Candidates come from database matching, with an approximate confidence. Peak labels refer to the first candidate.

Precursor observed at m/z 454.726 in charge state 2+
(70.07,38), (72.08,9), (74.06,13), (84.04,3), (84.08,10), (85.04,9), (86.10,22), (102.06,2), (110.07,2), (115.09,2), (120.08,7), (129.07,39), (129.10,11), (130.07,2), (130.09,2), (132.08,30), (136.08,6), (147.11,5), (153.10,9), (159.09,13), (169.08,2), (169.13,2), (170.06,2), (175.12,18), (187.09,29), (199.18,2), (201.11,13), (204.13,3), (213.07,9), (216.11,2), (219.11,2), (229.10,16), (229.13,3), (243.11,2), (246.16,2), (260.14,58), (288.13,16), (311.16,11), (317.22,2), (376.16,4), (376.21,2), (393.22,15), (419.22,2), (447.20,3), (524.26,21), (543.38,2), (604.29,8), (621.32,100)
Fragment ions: y1 +R = 175.12, y2 +A = 246.16, y3 +F = 393.22, y4 +M = 524.26, y5 +P = 621.32, y5 2+ = 311.16, b2 +TW = 288.13, y2-NH3 = 229.13, y5-NH3 = 604.29, a1 = 74.06, a2 = 260.14, PM-CO internal = 201.11, FA internal = 219.11, PM internal = 229.10, PMFA internal = 447.20, imm(P) = 70.07, imm(F) = 120.08, imm(W) = 159.09
Peptide candidates:
- TWPMFAR, 98%
Mods: none
Formula: C43H61N11O9S
Theoretical neutral mass: 907.4374 Da
From protein: Maltase (DPMN_083432, A0A9D3Y8W0)

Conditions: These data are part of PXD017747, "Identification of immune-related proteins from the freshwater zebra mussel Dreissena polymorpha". Species of origin: Dreissena polymorpha. Peptides were produced with trypsin as the protease. Analysis was carried out on Q Exactive HF.